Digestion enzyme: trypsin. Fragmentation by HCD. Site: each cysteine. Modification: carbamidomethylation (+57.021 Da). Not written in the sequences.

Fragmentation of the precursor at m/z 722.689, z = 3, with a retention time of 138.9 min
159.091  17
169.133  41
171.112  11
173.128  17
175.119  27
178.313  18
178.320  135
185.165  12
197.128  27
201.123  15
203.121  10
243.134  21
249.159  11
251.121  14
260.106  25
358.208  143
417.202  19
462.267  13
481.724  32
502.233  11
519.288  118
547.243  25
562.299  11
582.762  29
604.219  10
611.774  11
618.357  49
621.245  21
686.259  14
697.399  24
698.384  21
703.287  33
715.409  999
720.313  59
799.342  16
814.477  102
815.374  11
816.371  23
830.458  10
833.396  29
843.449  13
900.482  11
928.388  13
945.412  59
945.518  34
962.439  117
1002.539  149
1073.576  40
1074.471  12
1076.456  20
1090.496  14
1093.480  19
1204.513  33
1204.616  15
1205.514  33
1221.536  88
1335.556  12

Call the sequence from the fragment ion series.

A neutral mass of 2165.045 Da follows from the precursor at m/z 722.689 with charge 3+.

y series, C-terminal residue first, counted from water plus a proton (19.018):
y1 175.119: +156.101 = R
y? 462.267: +287.148 = a gap, perhaps M + R
y? 519.288: +57.021 = G
y? 618.357: +99.069 = V
y? 715.409: +97.052 = P
y? 814.477: +99.068 = V
y? 945.518: +131.041 = M
y? 1002.539: +57.021 = G
y? 1073.576: +71.037 = A
y? 1204.616: +131.040 = M
Taking the last y ion from MH+ leaves 961.44 = an unresolved gap

Series: b; read from: N-terminus; start: a proton (1.007):
b? 621.245: +620.238 = an unresolved gap
b? 720.313: +99.068 = V
b? 833.396: +113.083 = L/I
b? 962.439: +129.043 = E
b? 1093.480: +131.041 = M
b? 1221.536: +128.056 = a gap, perhaps Q, or A + G

Together the steps give [gap 620.238]VLEMAGMVPVG[gap 287.148]R, with each open stretch written as its mass. Read L as L or I.

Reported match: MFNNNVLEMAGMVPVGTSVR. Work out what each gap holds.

MFNNN weighs 620.238, for the gap of 620.238.
TSV weighs 287.148, for the gap of 287.148.
Its calculated mass is 2165.043 Da, and the precursor gives 2165.045.

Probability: 99%
Annotation: y1 175.119, y4 462.267, y5 519.288, y6 618.357, y7 715.409, y7^2+ 358.208, y8 814.477, y9 945.518, y10 1002.539, y11 1073.576, y12 1204.616, b5 621.245, b6 720.313, b7 833.396, b8 962.439, b9 1093.480, b11 1221.536, y7-H2O 697.399, y7-NH3 698.384, b5-NH3 604.219, b6-NH3 703.287, b7-NH3 816.371, b8-NH3 945.412, b9-NH3 1076.456, b11-NH3 1204.513, b12-NH3 1335.556, a2 251.121, internal-VP-CO 169.133, internal-VP 197.128, internal-LE 243.134, internal-MAG 260.106, b11-NH3 iso1 1205.514